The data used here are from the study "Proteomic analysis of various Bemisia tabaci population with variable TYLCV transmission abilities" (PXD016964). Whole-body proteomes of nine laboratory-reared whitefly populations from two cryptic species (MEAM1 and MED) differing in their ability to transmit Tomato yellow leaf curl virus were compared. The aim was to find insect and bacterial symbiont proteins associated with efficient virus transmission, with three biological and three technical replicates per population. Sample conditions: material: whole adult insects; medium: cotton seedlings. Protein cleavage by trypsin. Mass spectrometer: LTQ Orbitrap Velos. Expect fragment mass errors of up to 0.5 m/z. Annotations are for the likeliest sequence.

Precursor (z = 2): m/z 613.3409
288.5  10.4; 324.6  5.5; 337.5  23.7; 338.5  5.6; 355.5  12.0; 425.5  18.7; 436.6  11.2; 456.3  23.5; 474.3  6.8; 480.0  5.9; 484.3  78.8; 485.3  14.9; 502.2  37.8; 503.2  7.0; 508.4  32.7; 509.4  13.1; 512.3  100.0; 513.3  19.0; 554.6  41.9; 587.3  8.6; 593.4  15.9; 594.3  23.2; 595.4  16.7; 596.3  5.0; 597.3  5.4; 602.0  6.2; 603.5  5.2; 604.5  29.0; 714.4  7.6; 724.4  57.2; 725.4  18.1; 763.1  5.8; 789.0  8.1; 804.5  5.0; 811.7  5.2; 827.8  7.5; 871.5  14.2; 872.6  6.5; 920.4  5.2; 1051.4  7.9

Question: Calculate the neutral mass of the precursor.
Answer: The m/z less the proton mass (1.00728), all multiplied by 2, is 1224.667 Da.

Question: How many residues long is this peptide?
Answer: Length: 11 residues.

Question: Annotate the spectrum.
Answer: [(512.3, "y4"), (484.3, "b5-H2O"), (724.4, "y6"), (502.2, "b5"), (508.4, "y9 2+"), (604.5, "precursor-H2O 2+"), (594.3, "y5-NH3"), (513.3, "y4 M+1"), (725.4, "y6 M+1"), (593.4, "y5-H2O"), (485.3, "b5-H2O M+1"), (871.5, "y7"), (436.6, "y7 2+"), (587.3, "a6"), (1051.4, "b10"), (714.4, "b7"), (503.2, "b5 M+1"), (474.3, "a5"), (872.6, "y7 M+1"), (480.0, "y8 2+"), (597.3, "b6-H2O"), (920.4, "b9-H2O")]

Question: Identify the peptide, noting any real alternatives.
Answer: (-17.03)-QVGSFIVSHLR
Est. probability: 99%

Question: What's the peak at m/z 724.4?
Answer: m/z 724.4 corresponds to y6, i.e. the last 6 residues (IVSHLR), charge 1+.

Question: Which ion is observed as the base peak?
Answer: The ion y4 gives the peak at m/z 512.3; it corresponds to the last 4 residues (SHLR), charge 1+.